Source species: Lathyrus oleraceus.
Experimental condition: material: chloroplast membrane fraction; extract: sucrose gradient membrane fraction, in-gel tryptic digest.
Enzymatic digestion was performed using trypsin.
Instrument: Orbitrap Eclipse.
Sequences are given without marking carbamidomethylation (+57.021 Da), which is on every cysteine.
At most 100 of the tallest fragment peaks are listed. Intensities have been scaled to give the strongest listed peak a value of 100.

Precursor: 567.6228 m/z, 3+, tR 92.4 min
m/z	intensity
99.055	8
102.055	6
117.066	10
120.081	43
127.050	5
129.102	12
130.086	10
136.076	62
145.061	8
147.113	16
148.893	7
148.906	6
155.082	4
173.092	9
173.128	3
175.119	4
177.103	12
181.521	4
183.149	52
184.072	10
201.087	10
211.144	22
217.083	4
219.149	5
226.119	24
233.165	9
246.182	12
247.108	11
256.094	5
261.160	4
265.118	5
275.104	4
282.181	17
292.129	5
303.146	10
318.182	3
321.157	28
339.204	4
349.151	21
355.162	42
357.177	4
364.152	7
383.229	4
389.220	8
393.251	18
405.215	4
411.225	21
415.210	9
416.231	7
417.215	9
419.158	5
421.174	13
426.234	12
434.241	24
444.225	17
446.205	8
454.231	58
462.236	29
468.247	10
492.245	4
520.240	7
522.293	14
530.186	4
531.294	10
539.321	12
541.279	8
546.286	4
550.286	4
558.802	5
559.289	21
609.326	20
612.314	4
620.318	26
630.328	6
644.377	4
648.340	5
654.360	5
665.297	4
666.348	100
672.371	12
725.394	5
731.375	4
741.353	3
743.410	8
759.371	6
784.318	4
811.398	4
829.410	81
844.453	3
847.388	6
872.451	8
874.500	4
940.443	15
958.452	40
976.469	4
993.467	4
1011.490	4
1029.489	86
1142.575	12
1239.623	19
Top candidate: GSGFIPIAEYGSEFVK
Assignment confidence: high
Modifications: none
Precursor mass error: +0.5 ppm
Explained intensity: 73%
Bonds covered: 13 of 15
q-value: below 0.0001
Precursor neutral mass: 1699.847 Da
Fragment ions:
y6: 666.348
y9: 1029.489
y7: 829.410
immonium Y: 136.076
int IP-CO: 183.149
immonium F: 120.081
y8: 958.452
b5: 462.236
a4: 321.157
y11++: 620.318
a5: 434.241
int IP: 211.144
b6: 559.289
int PIAE: 411.225
b4: 349.151
y5: 609.326
y11: 1239.623
y3: 393.251
b5-H2O: 444.225
int PIA: 282.181
y1: 147.113
y8-H2O: 940.443
y4: 522.293
int AEYG: 421.174
y1-H2O: 129.102
b7: 672.371
y10: 1142.575
y2: 246.182
a6: 531.294
int AE: 201.087
a2: 117.066
y1-NH3: 130.086
b3-H2O: 184.072
y7++: 415.210
int AE-CO: 173.092
int FI-CO: 233.165
b2: 145.061
b9: 872.451
b6-H2O: 541.279
b8: 743.410
int AEY: 364.152
immonium E: 102.055
b7-H2O: 654.360
b8-H2O: 725.394
y6-H2O: 648.340
b2-H2O: 127.050
int SGF: 292.129
y9-H2O: 1011.490
y7-H2O: 811.398
int SGFI: 405.215
a7: 644.377
int FI: 261.160
int SE: 217.083
a9: 844.453
int GFI: 318.182